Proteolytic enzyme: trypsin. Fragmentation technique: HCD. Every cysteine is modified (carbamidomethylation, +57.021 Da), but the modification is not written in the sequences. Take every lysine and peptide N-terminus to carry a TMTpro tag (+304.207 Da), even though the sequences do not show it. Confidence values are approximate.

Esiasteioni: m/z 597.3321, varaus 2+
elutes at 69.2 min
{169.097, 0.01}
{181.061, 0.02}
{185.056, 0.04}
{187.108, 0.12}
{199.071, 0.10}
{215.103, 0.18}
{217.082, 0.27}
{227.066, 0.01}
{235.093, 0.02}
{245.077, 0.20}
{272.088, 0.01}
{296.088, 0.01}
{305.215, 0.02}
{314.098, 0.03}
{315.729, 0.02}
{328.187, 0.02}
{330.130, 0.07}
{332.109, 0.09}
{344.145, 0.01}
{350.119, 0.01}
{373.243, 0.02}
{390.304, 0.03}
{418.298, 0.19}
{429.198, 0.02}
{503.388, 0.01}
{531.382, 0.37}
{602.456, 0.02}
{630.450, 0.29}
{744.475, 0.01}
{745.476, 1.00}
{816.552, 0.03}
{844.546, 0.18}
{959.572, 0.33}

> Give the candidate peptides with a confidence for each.
#1 LLVDVDES (0.99)

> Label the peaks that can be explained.
int(VD-28) = 187.11; int(VD) = 215.10; y2-18 = 217.08; int(DE-18) = 227.07; y2 = 235.09; int(DE) = 245.08; tag ion = 305.22; int(LVD) = 328.19; int(DVD) = 330.13; y3-18 = 332.11; int(VDE) = 344.15; y3 = 350.12; a1 = 390.30; b1 = 418.30; int(VDVD) = 429.20; a2 = 503.39; b2 = 531.38; a3 = 602.46; b3 = 630.45; b4 = 745.48; a5 = 816.55; b5 = 844.55; b6 = 959.57

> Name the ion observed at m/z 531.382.
Identity of m/z 531.382: b2 - the first 2 residues (LL), charge 1+.

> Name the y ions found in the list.
y2 and y3.

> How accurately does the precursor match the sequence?
The m/z calculates to 597.3329, so the error is -1.3 ppm.